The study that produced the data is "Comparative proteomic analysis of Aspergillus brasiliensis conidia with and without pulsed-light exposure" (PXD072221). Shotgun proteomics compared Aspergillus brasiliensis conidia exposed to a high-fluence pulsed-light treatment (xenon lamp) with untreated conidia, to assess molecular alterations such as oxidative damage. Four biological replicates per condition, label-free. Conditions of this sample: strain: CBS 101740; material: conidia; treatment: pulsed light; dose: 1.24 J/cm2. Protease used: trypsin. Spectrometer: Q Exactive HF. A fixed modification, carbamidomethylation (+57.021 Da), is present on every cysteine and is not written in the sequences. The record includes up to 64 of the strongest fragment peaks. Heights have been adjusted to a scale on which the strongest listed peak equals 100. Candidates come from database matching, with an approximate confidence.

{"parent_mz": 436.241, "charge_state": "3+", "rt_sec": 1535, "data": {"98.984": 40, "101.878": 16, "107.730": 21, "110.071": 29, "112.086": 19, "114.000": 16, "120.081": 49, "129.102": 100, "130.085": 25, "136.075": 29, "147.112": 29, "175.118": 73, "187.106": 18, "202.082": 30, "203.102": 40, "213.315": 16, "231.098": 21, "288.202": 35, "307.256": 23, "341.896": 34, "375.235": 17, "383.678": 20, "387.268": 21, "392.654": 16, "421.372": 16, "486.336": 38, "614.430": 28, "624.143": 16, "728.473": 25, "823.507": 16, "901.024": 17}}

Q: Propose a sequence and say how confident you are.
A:
#1 TESNFNKVVLR (firm)

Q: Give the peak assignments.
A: 112.086: R-NH3 immonium; 120.081: F immonium; 175.118: y_1; 203.102: a_2; 231.098: b_2; 288.202: y_2; 387.268: y_3; 486.336: y_4; 614.430: y_5; 728.473: y_6

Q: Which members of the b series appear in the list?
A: b2.